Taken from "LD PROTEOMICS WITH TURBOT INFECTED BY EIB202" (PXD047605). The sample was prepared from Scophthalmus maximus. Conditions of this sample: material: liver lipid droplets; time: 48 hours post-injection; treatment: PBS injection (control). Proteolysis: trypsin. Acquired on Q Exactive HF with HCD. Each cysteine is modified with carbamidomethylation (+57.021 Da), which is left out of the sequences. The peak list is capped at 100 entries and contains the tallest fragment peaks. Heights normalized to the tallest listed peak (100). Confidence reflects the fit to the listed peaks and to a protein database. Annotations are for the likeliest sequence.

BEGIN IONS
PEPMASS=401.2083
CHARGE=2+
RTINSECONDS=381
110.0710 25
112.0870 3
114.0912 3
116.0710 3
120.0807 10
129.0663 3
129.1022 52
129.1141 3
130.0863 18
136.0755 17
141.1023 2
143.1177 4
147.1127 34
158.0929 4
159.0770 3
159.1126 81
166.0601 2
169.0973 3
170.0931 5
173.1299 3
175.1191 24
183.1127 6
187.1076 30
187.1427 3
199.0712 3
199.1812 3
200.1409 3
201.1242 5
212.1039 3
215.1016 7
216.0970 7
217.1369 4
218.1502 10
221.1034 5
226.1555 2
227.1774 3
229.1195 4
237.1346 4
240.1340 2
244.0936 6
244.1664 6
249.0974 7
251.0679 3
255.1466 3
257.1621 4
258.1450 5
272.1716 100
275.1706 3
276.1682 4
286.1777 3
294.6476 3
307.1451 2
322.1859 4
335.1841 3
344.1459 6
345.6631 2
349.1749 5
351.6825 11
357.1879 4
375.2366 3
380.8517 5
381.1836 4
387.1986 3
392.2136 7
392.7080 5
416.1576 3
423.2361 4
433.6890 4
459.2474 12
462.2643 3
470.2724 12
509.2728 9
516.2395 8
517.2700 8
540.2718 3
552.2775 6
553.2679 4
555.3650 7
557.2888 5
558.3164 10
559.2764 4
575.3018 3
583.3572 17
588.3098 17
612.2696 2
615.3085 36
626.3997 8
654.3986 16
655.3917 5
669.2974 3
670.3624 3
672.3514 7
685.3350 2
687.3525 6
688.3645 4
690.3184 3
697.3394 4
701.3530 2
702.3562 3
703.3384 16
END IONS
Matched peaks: y1 175.1191, y2 272.1716, y3 387.1986, y4 516.2395, y5 615.3085, b2 187.1076, b3 286.1777, y1-NH3 158.0929, y2-NH3 255.1466, b2-H2O 169.0973, a2 159.1126, VED internal 344.1459, Imm-R-NH3 112.0870, Imm-R 129.1141
Top candidate: SVVEDPR
Match confidence: 95%
PTMs: none
Chemical formula: C33H56N10O13
Share of listed intensity explained: 35%
Bonds covered: 5 of 6